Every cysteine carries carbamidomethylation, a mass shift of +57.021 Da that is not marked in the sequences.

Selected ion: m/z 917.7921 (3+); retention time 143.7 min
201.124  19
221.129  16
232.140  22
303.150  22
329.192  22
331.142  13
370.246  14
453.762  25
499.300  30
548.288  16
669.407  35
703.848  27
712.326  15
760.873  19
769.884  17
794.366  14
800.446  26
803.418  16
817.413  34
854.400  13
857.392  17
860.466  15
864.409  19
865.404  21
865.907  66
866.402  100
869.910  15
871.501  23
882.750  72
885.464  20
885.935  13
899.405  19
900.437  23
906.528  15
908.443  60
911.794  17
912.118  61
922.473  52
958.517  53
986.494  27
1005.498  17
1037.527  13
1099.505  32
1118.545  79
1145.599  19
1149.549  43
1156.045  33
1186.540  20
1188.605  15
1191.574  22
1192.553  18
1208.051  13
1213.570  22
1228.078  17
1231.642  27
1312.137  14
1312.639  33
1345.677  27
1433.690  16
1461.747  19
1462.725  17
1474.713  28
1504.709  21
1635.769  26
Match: KGLAASSQNEYKENLCSAMGIGIGPR
Probability correct: 99%
Next best: -
Mods: only the fixed ones
Formula: C115H191N35O39S2
Theoretical neutral mass: 2750.3480 Da
Neutral mass: 2750.354 Da
Residues the ladder does not order: G2-A4, S6-E10, S17-A18, G20-I21, G22-I23, G24-R26
Annotated peaks:
ion	m/z
y3	329.192
b4	370.246
y5	499.300
y7	669.407
b13++	703.848
b14++	760.873
y8	800.446
b15++	817.413
parent-H2O+++	911.794
parent-NH3+++	912.118
y10	958.517
b10	986.494
y11	1118.545
b11	1149.549
y21++	1156.045
y22++	1191.574
y12	1231.642
y25++	1312.137
y25++ iso1	1312.639
y13	1345.677
y14	1474.713

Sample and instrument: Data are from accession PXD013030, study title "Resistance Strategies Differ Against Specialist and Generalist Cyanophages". Experimental condition: organism: Synechococcus; treatment: cyanophage infection. Proteins were subjected to digestion with trypsin. Fragmentation: HCD; instrument: Q Exactive.